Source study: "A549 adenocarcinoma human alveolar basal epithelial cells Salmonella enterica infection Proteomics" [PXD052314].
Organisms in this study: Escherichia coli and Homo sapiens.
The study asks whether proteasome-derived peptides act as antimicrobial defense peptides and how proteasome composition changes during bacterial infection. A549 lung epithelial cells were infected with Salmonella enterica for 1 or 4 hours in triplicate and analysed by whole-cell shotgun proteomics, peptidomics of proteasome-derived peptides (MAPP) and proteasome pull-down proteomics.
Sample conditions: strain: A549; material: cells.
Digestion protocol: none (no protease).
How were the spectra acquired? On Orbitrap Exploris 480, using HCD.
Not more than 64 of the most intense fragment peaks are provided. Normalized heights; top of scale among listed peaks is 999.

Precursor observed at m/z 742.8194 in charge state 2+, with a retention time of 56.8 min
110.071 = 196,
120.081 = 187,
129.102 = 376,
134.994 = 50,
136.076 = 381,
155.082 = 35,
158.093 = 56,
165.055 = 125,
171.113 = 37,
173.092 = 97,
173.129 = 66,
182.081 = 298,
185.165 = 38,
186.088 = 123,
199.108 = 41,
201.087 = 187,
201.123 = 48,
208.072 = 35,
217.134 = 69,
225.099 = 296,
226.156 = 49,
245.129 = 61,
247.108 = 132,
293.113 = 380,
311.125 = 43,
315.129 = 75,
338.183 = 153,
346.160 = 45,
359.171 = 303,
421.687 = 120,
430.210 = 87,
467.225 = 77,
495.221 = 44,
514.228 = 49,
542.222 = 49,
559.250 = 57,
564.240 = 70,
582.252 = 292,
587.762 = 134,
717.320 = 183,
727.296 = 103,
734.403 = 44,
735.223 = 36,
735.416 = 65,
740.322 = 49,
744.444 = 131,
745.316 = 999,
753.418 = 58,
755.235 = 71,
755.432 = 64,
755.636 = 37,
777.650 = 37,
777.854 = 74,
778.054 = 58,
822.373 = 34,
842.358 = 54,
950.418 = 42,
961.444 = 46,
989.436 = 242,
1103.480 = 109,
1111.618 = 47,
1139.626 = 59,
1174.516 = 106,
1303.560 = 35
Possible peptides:
#1 SHLEDYPFNAEY (0.99)
Chemical formula: C68H89N15O23
Matched intensity: 72%
Bond coverage: 10 of 11
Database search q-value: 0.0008
Organism: Homo sapiens
Residues whose order the peaks leave open: S1-H2
Explained peaks: 745.316 is b(6), 136.076 is immonium Y, 293.113 is y(2)-H2O, 359.171 is int. PFN, 182.081 is y(1), 225.099 is b(2), 582.252 is b(5), 989.436 is b(8), 110.071 is immonium H, 120.081 is immonium F, 201.087 is int. AE, 717.320 is a(6), 338.183 is b(3), 587.762 is b(10)^2, 186.088 is int. NA, 421.687 is b(7)^2, 1103.480 is b(9), 1174.516 is b(10), 173.092 is int. AE-CO, 430.210 is int. PFNA, 467.225 is b(4), 315.129 is int. NAE, 564.240 is b(5)-H2O, 217.134 is int. PF-CO, 245.129 is int. PF, 559.250 is int. PFNAE, 158.093 is int. NA-CO, 740.322 is y(6), 961.444 is a(8), 495.221 is b(8)^2, 311.125 is y(2), 1303.560 is b(11)